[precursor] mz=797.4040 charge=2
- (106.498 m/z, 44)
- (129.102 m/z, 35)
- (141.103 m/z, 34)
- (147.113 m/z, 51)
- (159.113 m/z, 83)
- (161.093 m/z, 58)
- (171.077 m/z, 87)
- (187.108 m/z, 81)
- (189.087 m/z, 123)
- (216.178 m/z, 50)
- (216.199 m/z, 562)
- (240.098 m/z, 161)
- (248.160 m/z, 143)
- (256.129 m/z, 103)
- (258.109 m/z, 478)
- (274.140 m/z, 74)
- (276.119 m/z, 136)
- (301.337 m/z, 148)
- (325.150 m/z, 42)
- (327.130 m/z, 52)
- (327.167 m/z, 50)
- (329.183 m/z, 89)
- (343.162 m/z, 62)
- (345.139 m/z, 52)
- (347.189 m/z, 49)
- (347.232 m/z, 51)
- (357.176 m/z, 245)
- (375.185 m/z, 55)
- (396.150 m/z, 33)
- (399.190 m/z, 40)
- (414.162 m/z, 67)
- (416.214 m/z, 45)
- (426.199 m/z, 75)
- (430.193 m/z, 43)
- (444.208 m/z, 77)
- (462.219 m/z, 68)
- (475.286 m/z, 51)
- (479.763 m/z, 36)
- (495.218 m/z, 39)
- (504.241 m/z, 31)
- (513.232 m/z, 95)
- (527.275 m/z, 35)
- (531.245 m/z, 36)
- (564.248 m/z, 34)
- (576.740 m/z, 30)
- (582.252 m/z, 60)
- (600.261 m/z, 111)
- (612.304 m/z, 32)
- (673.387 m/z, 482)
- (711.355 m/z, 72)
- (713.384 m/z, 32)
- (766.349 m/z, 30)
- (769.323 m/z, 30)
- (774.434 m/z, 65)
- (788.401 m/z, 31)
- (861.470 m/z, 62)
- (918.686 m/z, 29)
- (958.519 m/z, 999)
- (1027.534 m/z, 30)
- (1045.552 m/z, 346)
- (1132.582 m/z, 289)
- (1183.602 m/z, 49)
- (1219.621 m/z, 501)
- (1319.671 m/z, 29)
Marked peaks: y1-H2O (129.102) | y1 (147.113) | int. SV-CO (159.113) | a2 (161.093) | b2-H2O (171.077) | int. SV (187.108) | b2 (189.087) | y2 (248.160) | int. SSV-H2O (256.129) | b3-H2O (258.109) | int. SSV (274.140) | b3 (276.119) | int. PTQ (327.167) | int. TQV (329.183) | a4 (347.189) | y3 (347.232) | b4-H2O (357.176) | b4 (375.185) | b5-H2O (444.208) | b5 (462.219) | y4 (475.286) | y9++ (479.763) | b6-H2O (531.245) | y6 (673.387) | y7 (774.434) | precursor-H2O++ (788.401) | y8 (861.470) | y9 (958.519) | y10-H2O (1027.534) | y10 (1045.552) | y11 (1132.582) | y12 (1219.621)
Sequences that fit:
- TSSVSSSPSTPTQVTK | 0.99
Elemental formula: C65H112N18O28
Calculated monoisotopic mass: 1592.7893 Da
Precursor error: +2.6 ppm
Matched intensity: 69%
Bonds covered: 13 of 15
Protein: 5'-AMP-activated protein kinase subunit gamma-2 (Prkag2, Q91WG5)
Position in protein: 156-171
Species: Mus musculus
Neutral mass: 1592.793 Da

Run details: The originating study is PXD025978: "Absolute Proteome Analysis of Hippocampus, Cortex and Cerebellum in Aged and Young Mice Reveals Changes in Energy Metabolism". Sample: Mus musculus. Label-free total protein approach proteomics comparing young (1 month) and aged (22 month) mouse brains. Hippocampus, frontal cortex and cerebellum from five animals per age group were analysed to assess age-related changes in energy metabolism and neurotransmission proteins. Recorded for this sample: strain: C57BL/10J; extract: SDS lysate, MED FASP LysC and trypsin digest. Digested with trypsin. Instrument and fragmentation method: Q Exactive HF, HCD.